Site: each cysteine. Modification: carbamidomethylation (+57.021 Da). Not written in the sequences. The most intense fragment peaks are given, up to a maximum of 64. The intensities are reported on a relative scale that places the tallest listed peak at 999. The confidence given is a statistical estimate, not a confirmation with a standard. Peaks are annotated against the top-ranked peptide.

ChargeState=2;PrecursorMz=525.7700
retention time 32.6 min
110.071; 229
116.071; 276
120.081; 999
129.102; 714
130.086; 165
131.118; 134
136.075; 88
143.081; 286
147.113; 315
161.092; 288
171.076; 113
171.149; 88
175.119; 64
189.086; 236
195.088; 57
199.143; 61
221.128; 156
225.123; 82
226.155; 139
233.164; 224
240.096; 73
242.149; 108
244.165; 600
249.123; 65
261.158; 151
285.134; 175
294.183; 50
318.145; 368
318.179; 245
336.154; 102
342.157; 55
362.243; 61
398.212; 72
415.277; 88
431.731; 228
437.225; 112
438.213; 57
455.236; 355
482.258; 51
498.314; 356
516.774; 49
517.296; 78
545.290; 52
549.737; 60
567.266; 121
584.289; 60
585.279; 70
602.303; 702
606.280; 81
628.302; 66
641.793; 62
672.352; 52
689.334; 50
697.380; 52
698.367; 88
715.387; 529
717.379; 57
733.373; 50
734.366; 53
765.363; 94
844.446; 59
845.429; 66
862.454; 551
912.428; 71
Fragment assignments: y(1) (147.113), y(2) (261.158), y(3) (318.179), y(4) (455.236), y(5) (602.303), y(6) (715.387), y(7) (862.454), y(7)++ (431.731), y(8)++ (482.258), b(2) (189.086), b(3) (336.154), y(1)-H2O (129.102), y(1)-NH3 (130.086), y(4)-H2O (437.225), y(4)-NH3 (438.213), y(5)-NH3 (585.279), y(6)-NH3 (698.367), y(7)-NH3 (845.429), b(2)-H2O (171.076), b(3)-H2O (318.145), a(2) (161.092), int. HG (195.088), int. TF-CO (221.128), int. TF (249.123), int. FH (285.134), int. FHG (342.157), int. FLFH (545.290), Imm-H (110.071), Imm-F (120.081)
Candidates, best first:
1. STFLFHGNK [0.99]
Molecular formula: C49H71N13O13
Theoretical neutral mass: 1049.5294 Da
Intensity explained: 65%
Bond coverage: 8 of 8
Measured neutral mass: 1049.525 Da
Order not shown by the fragments: none

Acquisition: The sample is from Homo sapiens. Fragmentation was done with HCD.